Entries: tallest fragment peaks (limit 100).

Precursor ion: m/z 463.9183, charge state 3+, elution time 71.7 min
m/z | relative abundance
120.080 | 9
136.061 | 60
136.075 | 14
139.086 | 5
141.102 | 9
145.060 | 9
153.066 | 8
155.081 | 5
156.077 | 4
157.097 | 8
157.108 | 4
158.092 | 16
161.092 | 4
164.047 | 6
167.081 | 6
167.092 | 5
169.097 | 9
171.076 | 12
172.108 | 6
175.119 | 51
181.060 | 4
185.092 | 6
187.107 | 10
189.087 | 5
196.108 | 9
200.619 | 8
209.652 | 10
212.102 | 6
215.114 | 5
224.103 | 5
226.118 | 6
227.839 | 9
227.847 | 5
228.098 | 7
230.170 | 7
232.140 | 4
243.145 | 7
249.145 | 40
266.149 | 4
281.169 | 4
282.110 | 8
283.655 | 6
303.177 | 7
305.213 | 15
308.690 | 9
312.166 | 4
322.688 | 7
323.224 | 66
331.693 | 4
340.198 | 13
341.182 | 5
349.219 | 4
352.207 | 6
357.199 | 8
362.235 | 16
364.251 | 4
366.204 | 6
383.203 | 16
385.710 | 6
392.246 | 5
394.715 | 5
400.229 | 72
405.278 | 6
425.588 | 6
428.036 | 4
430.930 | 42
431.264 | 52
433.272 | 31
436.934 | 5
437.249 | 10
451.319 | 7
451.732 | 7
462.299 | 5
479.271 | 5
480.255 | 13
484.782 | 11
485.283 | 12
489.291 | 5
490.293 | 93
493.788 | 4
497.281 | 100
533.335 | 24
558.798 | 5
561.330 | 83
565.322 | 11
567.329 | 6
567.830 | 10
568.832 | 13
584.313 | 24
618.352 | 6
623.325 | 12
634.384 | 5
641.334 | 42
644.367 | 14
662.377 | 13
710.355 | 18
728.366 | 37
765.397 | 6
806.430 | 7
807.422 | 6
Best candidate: (tmtpro)-GAGATSGSPPAGR [99%]
Modified residues: a TMTpro tag on the N-terminus
Theoretical neutral mass: 1388.7333 Da
Error: -0.2 ppm
Explained intensity: 59%
Cleavages seen: 12 of 12
Protein: Methylated-DNA--protein-cysteine methyltransferase (MGMT, P16455)
Residues: 194-206
Protein's organism: Homo sapiens
Order taken from the database: none
Annotated peaks: 141.102 (internal PA-CO), 145.060 (internal SG), 157.097 (internal SP-CO), 157.108 (y(1)-H2O), 158.092 (y(1)-NH3), 161.092 (internal TS-CO), 167.081 (internal SP-H2O), 169.097 (internal PA), 171.076 (internal TS-H2O), 175.119 (y(1)), 185.092 (internal SP), 189.087 (internal TS), 200.619 (y(4)²⁺), 215.114 (y(2)-NH3), 226.118 (internal PAG), 232.140 (y(2)), 249.145 (y(5)²⁺), 266.149 (internal PPA), 283.655 (y(6)-H2O²⁺), 303.177 (y(3)), 305.213 (cleaved tag), 312.166 (y(7)-H2O²⁺), 362.235 (b(1)), 383.203 (y(4)-NH3), 400.229 (y(4)), 405.278 (a(2)), 433.272 (b(2)), 462.299 (a(3)), 480.255 (y(5)-NH3), 490.293 (b(3)), 497.281 (y(5)), 533.335 (a(4)), 561.330 (b(4)), 584.313 (y(6)), 623.325 (y(7)-H2O), 634.384 (a(5)), 641.334 (y(7)), 644.367 (b(5)-H2O), 662.377 (b(5)), 710.355 (y(8)-H2O), 728.366 (y(8)), 806.430 (b(7))

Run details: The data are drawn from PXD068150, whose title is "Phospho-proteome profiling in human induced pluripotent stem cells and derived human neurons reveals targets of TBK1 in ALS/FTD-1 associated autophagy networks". The sample comes from Homo sapiens. The sample: method: TMTpro 18-plex, Orbitrap HCD MS2. Digestion of the proteins employed trypsin. Fragmentation = HCD.